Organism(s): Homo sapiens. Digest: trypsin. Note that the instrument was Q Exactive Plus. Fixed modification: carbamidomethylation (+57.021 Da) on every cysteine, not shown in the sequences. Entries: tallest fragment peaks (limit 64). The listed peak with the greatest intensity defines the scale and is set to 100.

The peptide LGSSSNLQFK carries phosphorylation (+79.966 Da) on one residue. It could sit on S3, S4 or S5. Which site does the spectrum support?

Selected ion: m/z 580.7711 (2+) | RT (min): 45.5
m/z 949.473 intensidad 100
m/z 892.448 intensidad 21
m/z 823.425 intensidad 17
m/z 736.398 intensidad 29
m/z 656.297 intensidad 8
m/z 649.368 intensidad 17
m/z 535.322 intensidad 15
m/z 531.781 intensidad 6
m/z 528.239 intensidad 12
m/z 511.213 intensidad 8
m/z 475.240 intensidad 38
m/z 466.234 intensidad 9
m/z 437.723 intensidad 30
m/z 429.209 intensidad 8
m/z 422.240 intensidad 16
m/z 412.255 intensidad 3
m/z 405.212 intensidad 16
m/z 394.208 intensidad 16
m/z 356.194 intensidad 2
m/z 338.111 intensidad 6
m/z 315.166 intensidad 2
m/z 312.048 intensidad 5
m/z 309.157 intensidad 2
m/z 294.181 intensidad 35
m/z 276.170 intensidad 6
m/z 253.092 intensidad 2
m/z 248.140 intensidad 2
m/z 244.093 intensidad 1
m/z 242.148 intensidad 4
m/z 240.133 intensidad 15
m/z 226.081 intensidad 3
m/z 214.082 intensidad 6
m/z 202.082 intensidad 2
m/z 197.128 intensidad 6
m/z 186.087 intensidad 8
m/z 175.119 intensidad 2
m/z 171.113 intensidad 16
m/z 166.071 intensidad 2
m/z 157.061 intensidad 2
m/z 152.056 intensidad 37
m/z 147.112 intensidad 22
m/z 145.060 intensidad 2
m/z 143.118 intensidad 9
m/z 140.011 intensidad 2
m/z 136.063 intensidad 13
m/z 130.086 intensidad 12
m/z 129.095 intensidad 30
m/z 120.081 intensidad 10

Ion(s) b3 at 338.111 and y7 at 823.425: match for S3, no match for S4. S3 fits b3 at 338.111, y6 at 736.398 and y7 at 823.425; the alternative, S5, fails to. The site is S3: LGS(+79.97)SSNLQFK.

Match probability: 99%
Assignments:
147.112	y1
294.181	y2
422.240	y3
535.322	y4
649.368	y5
736.398	y6
823.425	y7
171.113	b2
338.111	b3
130.086	y1-NH3
276.170	y2-H2O
405.212	y3-NH3
892.448	y8-H3PO4
949.473	y9-H3PO4
475.240	y9-H3PO4++
240.133	b3-H3PO4
528.239	b6-H3PO4
143.118	a2
531.781	prec-H3PO4++
202.082	internal-SN
242.148	internal-LQ
315.166	internal-SNL
356.194	internal-NLQ
120.081	imm(F)